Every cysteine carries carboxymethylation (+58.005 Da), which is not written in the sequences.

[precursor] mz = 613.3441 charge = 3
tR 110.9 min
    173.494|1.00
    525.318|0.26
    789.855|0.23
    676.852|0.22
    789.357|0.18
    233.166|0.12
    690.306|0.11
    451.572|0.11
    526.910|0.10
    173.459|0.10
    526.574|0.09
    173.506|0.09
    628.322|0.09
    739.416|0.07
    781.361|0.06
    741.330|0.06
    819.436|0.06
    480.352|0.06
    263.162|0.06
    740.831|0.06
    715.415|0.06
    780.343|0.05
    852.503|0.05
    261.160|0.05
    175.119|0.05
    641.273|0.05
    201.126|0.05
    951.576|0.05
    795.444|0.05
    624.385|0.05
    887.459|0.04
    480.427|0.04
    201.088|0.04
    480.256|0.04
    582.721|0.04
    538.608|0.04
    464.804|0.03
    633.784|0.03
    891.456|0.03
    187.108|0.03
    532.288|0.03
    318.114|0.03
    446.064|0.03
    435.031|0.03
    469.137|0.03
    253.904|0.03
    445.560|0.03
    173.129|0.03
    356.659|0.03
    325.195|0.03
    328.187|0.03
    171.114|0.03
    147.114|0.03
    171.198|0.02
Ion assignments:
525.32: y(5)
628.32: b(6)-H2O
739.42: y(7)
263.16: y(5)++
852.50: y(8)
175.12: y(1)
951.58: y(9)
624.39: y(6)
887.46: b(8)
201.09: b(2)
532.29: b(5)
Best match: AEAFINLQVIDVPGPVR [very likely, 90%]
Modifications: none
Calculated mass: 1837.0098 Da
Precursor mass error: +0.4 ppm
Share of listed intensity explained: 18%
Backbone bonds with an ion: 8 of 16
Observed mass: 1837.010 Da

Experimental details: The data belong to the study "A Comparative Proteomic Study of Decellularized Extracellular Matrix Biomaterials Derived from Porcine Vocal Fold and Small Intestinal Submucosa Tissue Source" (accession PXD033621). The origin of the sample is Sus scrofa. The sample: material: vocal fold; treatment: native (not decellularized). Protein cleavage by trypsin. Instrument used: Orbitrap Fusion.